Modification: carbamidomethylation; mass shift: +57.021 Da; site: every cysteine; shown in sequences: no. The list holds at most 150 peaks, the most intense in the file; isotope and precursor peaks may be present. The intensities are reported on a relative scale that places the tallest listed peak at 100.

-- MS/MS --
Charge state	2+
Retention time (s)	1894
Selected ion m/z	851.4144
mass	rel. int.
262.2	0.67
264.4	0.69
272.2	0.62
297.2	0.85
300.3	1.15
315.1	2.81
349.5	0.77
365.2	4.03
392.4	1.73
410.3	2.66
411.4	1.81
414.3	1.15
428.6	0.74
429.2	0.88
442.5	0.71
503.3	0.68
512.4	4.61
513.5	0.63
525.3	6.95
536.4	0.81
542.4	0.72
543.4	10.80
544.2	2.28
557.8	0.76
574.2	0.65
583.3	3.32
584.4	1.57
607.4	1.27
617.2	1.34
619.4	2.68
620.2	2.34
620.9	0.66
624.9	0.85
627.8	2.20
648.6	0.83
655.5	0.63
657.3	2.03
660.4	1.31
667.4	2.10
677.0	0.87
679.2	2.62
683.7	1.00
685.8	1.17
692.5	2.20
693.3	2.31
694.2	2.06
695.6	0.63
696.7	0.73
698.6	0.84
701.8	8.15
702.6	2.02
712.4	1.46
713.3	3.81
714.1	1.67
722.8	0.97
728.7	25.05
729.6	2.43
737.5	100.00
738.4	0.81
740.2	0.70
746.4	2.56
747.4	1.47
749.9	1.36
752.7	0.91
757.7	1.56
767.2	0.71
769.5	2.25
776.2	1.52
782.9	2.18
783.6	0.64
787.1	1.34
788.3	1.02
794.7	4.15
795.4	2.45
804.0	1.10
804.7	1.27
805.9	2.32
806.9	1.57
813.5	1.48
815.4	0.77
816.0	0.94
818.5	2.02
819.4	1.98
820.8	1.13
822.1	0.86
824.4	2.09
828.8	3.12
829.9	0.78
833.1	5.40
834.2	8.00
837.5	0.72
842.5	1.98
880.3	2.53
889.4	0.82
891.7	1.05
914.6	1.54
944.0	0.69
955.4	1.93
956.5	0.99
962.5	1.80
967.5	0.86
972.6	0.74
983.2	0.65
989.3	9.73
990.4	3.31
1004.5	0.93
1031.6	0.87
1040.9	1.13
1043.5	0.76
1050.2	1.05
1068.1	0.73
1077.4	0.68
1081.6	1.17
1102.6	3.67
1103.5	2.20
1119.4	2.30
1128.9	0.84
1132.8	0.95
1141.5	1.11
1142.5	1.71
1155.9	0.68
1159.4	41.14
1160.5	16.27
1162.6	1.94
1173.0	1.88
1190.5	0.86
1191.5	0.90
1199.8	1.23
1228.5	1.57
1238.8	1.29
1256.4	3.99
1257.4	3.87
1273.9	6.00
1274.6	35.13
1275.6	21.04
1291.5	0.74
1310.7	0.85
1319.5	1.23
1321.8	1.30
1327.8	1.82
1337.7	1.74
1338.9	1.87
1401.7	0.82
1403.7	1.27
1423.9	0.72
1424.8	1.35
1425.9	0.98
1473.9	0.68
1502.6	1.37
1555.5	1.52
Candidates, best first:
1. IDAKN(+0.98)GLENYAFSMK (confidence 0.98)
Molecular formula: C75H116N18O25S; Calculated mass: 1700.8080 Da; Error: +3.7 ppm; Matched intensity: 61%; Cleavages seen: 9 of 14; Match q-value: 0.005; Residues the ladder does not order: I1-D2, G6-L7, E8-N9, S13-K15
Assignments:
- y3, 365.2
- b4-H2O, 410.3
- y4, 512.4
- y4 iso1, 513.5
- b5-H2O, 525.3
- b5, 543.4
- b5 iso1, 544.2
- y12++, 701.8
- b7, 713.3
- y13-H2O++, 728.7
- y13++, 737.5
- y6, 746.4
- y6 iso1, 747.4
- b8-H2O, 824.4
- y8, 989.3
- y8 iso1, 990.4
- b10, 1119.4
- y10, 1159.4
- y10 iso1, 1160.5
- y11, 1274.6
- y11 iso1, 1275.6

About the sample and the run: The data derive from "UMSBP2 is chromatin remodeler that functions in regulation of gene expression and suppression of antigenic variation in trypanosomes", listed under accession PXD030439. The sample was obtained from Trypanosoma brucei. Sample details: material: cell lysate; treatment: affinity pull-down with TbUMSBP2 bait; extract: high-salt eluate, SDS-PAGE gel band, tryptic digest. Proteolysis was carried out with trypsin. For these measurements the instrument was LTQ Orbitrap and fragmentation was done by CID. Fragment m/z values are accurate only to about 0.5.